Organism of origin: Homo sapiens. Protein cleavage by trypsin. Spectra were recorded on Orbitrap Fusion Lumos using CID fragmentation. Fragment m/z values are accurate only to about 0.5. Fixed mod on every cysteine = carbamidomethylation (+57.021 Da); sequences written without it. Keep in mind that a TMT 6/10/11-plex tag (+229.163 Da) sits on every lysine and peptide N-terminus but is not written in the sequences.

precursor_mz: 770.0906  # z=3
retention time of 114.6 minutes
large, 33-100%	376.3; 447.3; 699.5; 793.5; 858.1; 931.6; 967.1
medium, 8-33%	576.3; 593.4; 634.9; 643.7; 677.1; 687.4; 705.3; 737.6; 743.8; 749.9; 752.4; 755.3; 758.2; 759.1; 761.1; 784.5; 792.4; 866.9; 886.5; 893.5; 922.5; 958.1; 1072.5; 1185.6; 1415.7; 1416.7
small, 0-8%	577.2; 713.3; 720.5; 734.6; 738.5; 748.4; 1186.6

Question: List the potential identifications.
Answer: {"VDLTLDWLTETSEEAK": "firm"}

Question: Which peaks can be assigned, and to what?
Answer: 376.3 is y1; 447.3 is y2; 576.3 is y3; 577.2 is y3+i; 593.4 is b8^2; 634.9 is b9-H2O^2; 643.7 is b9^2; 687.4 is y4-H2O; 699.5 is b10-H2O^2; 705.3 is y4; 749.9 is b11-H2O^2; 759.1 is b11^2; 792.4 is y5; 793.5 is b12-H2O^2; 858.1 is b13-H2O^2; 866.9 is b13^2; 886.5 is b6; 893.5 is y6; 922.5 is b14-H2O^2; 931.6 is b14^2; 958.1 is b15-H2O^2; 967.1 is b15^2; 1072.5 is b7; 1185.6 is b8; 1186.6 is b8+i; 1415.7 is b10; 1416.7 is b10+i